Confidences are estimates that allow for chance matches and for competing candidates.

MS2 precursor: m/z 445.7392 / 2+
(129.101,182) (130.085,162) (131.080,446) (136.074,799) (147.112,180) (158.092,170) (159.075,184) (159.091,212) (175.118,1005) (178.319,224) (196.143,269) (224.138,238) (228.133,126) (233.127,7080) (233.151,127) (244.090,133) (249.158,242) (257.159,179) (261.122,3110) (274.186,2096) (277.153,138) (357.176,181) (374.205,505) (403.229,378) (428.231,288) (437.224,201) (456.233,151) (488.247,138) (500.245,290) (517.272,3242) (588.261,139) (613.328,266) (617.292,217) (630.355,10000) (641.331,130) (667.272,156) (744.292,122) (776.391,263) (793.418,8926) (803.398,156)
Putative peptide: PYLNEVR 0.99
Calculated mass: 889.4658 Da; Matched intensity: 92%; Bond coverage: 6 of 6; Observed mass: 889.464 Da
Fragment matches: imm. Y at 136.074 | y(1)-NH3 at 158.092 | y(1) at 175.118 | int(LN) at 228.133 | a(2) at 233.127 | int(NE) at 244.090 | int(YL-CO) at 249.158 | y(2)-NH3 at 257.159 | b(2) at 261.122 | y(2) at 274.186 | int(YL) at 277.153 | int(LNE) at 357.176 | b(3) at 374.205 | y(3) at 403.229 | prec-NH3^2+ at 437.224 | b(4) at 488.247 | y(4)-NH3 at 500.245 | y(4) at 517.272 | y(5)-NH3 at 613.328 | b(5) at 617.292 | y(5) at 630.355 | y(6)-NH3 at 776.391 | y(6) at 793.418

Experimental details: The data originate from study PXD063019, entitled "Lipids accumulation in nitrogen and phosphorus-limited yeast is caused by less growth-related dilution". Species listed for the study: Yarrowia lipolytica and Rhodotorula toruloides. Proteins were subjected to digestion with trypsin. Frag. method: HCD.